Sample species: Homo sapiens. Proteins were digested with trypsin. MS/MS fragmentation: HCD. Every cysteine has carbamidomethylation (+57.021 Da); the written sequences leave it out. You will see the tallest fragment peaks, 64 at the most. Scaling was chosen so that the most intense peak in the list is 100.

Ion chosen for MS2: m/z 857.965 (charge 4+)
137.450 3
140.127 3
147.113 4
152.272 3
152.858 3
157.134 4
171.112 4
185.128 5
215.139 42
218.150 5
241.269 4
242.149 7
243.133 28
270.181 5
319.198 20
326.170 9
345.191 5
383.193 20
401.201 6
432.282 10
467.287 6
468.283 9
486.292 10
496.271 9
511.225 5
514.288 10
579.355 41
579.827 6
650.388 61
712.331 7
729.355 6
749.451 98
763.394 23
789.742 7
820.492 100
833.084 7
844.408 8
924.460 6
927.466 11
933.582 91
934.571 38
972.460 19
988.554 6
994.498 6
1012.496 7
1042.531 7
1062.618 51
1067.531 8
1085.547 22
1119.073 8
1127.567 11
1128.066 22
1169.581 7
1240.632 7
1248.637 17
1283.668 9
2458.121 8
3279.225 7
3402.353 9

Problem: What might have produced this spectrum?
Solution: {"EITGINDTQILQQALKDSNGNLELAVAFLTAK": 0.99}

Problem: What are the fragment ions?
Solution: {"y1": 147.113, "internal AL-CO": 157.134, "internal GI": 171.112, "internal AL": 185.128, "a2": 215.139, "y2": 218.150, "internal QI": 242.149, "b2": 243.133, "y3": 319.198, "b3-H2O": 326.170, "b4-H2O": 383.193, "b4": 401.201, "y4": 432.282, "y9++": 467.287, "a5": 486.292, "b5-H2O": 496.271, "b5": 514.288, "y5": 579.355, "y6": 650.388, "y7": 749.451, "y8": 820.492, "b8": 844.408, "y9": 933.582, "b9": 972.460, "y10": 1062.618, "b10-H2O": 1067.531, "b10": 1085.547, "b21-NH3++": 1119.073, "b21++": 1127.567, "b21++ isotope": 1128.066, "b23++": 1248.637}

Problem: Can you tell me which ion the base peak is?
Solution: m/z 820.492 = y8; the last 8 residues (AVAFLTAK), charge 1+.

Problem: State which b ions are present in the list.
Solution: b2, b4, b5, b8, b9, b10, b21 and b23.

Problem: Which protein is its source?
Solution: Ubiquitin carboxyl-terminal hydrolase 25 (USP25, Q9UHP3), residues 26 to 57.

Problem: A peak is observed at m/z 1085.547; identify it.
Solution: The peak at m/z 1085.547 comes from b10, that is, the first 10 residues (EITGINDTQI), charge 1+.